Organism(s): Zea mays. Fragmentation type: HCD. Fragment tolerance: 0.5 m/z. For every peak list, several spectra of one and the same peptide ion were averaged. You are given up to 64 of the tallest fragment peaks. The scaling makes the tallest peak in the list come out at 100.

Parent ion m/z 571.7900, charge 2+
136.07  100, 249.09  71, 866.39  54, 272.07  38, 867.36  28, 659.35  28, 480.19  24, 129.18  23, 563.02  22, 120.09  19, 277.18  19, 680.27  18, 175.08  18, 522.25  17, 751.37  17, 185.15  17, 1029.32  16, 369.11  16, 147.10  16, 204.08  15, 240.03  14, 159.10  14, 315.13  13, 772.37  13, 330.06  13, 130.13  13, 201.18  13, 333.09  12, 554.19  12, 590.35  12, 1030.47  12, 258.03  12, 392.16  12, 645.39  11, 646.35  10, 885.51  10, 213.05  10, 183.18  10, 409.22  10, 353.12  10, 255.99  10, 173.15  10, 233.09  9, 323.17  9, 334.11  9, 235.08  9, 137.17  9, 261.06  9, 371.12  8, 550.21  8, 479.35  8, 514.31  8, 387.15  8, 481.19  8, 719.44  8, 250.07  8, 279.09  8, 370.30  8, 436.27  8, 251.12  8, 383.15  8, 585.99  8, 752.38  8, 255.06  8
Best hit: LYDASLFEGK (0.99)
Molecular formula: C53H79N11O17
Monoisotopic mass: 1141.5655 Da
Matched intensity: 50%
Residues whose order the peaks leave open: none
Matched peaks: 147.10 -> y1, 204.08 -> y2, 333.09 -> y3, 480.19 -> y4, 680.27 -> y6, 751.37 -> y7, 866.39 -> y8, 1029.32 -> y9, 277.18 -> b2, 392.16 -> b3, 550.21 -> b5, 315.13 -> y3-H2O, 249.09 -> a2, 522.25 -> a5, 563.02 -> precursor-H2O^2+, 120.09 -> immonium F, 136.07 -> immonium Y, 481.19 -> y4 isotope, 752.38 -> y7 isotope, 867.36 -> y8 isotope, 1030.47 -> y9 isotope